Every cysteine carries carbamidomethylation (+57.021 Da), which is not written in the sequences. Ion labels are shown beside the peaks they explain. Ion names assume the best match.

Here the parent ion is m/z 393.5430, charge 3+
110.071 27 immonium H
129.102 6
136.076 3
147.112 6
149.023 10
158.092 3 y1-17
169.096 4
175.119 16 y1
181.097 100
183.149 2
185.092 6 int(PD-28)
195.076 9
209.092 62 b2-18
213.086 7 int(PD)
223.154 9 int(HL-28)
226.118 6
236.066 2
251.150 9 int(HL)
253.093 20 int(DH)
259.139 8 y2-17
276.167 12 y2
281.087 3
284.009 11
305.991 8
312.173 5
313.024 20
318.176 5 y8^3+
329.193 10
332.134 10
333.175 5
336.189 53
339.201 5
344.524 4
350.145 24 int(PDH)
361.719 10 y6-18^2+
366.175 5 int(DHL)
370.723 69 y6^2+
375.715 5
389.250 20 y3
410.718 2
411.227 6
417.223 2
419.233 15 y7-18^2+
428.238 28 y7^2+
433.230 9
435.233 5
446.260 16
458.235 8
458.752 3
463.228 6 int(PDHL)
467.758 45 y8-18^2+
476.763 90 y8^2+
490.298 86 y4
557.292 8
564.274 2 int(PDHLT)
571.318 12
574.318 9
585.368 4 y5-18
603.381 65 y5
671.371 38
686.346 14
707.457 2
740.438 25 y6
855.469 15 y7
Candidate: EPPDHLTITR
How sure: secure, 99%
Elemental formula: C51H83N15O17
Calculated mass: 1177.6091 Da
Precursor mass error: -1.7 ppm
Cleavages seen: 8 of 9
Precursor neutral mass: 1177.607 Da

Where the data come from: The sample comes from Homo sapiens. Dissociation method: HCD.